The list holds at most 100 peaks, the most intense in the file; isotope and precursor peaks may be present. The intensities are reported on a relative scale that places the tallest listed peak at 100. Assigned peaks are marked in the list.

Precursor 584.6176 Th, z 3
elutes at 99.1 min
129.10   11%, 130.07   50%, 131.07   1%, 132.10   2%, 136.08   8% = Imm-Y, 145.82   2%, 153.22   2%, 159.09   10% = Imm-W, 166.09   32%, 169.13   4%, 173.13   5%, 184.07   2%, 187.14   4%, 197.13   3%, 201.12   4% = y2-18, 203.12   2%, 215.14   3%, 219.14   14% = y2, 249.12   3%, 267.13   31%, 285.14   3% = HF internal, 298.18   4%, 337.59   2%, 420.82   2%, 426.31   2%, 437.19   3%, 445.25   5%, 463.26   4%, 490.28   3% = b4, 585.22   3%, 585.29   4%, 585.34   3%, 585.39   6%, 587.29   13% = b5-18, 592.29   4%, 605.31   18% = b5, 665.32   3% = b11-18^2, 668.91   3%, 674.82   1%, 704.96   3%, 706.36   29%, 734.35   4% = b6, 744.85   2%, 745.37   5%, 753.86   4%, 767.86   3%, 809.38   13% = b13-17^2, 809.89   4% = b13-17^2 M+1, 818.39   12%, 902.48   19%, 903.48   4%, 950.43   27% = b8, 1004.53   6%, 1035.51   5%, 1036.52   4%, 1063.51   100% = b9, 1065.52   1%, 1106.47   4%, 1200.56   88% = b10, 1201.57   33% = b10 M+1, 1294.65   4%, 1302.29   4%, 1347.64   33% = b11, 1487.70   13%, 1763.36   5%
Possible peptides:
1. RLYGDESELHFWTV, almost certain
Elemental formula: C81H114N20O24
Intensity explained: 54%
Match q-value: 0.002
Organism: Homo sapiens
Precursor neutral mass: 1750.831 Da
Order not fixed by the main ion series: R1-G4, S7-E8, T13-V14

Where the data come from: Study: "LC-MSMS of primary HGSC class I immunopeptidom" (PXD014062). The material is from Homo sapiens. Experimental condition: material: ovarian tumor tissue; clinical group: high-grade serous ovarian carcinoma; extract: MHC class I immunoprecipitated peptides (W6/32). Take into account that no protease digestion was applied to these peptides. Recorded on Q Exactive HF.